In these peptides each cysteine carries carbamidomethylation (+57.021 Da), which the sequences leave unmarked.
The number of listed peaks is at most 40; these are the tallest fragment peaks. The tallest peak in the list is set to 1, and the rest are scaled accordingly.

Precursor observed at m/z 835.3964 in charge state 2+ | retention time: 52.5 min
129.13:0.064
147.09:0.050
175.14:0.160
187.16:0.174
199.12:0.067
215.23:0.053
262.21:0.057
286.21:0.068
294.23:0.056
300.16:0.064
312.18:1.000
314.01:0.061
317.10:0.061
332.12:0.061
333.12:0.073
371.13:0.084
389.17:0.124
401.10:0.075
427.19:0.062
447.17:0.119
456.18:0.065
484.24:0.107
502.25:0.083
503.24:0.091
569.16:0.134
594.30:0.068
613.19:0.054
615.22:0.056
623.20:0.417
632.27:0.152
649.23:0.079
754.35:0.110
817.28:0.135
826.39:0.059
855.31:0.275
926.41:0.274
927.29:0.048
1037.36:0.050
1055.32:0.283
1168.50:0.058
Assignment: IGDDTLEATMPVDHR (99%)
Modifications: none; Elemental formula: C69H112N20O26S; Calculated monoisotopic mass: 1668.7777 Da; Error: +0.3 ppm; Bonds covered: 11 of 14; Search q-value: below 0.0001; Residues the ladder does not order: I1-D3, P11-V12
Explained peaks:
y1	175.14
b3	286.21
y2-H2O	294.23
y2	312.18
b4	401.10
y3	427.19
b5-H2O	484.24
b5	502.25
b6	615.22
y5	623.20
y6	754.35
precursor-H2O++	826.39
y7	855.31
y8	926.41
y8 isotope	927.29
y9-H2O	1037.36
y9	1055.32
y10	1168.50

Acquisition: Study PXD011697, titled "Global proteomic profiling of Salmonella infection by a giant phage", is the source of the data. Sample: Salmonella phage SPN3US. Conditions of this sample: material: cells; medium: M9CA medium with glucose. For digestion, trypsin was used. The mass spectrometer was Orbitrap Fusion Lumos. Fragment masses are of low resolution, good to about 0.5 m/z.